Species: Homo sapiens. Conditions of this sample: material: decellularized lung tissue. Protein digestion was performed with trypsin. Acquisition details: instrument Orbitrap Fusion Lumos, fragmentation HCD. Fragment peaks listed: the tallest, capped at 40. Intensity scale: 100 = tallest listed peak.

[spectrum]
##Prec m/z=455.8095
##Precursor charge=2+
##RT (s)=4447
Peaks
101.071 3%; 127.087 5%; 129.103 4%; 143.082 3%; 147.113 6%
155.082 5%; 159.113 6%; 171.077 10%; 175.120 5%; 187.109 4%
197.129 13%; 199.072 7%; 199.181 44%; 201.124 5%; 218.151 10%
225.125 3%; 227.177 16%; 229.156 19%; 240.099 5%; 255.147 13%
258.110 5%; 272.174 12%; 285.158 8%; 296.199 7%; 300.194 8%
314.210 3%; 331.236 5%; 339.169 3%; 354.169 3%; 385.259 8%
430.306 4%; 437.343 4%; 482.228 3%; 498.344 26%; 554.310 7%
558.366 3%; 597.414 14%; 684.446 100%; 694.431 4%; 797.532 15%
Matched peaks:
m/z 159.113: internal SV-CO
m/z 175.120: y1+
m/z 187.109: internal SV
m/z 199.181: a2+
m/z 201.124: internal LS
m/z 227.177: b2+
m/z 255.147: y2-NH3+
m/z 272.174: y2+
m/z 296.199: b3-H2O+
m/z 300.194: internal LSV
m/z 314.210: b3+
m/z 385.259: y3+
m/z 498.344: y4+
m/z 597.414: y5+
m/z 684.446: y6+
m/z 797.532: y7+
ID: ILSVIIPR
Confidence: 0.99
Mods: none
Molecular formula: C43H79N11O10
Calculated monoisotopic mass: 909.6011 Da
Precursor mass error: +3.6 ppm
Explained intensity: 67%
Backbone bonds with an ion: 7 of 7
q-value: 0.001
Neutral mass: 909.604 Da
Cleavage: one end was not made by the enzyme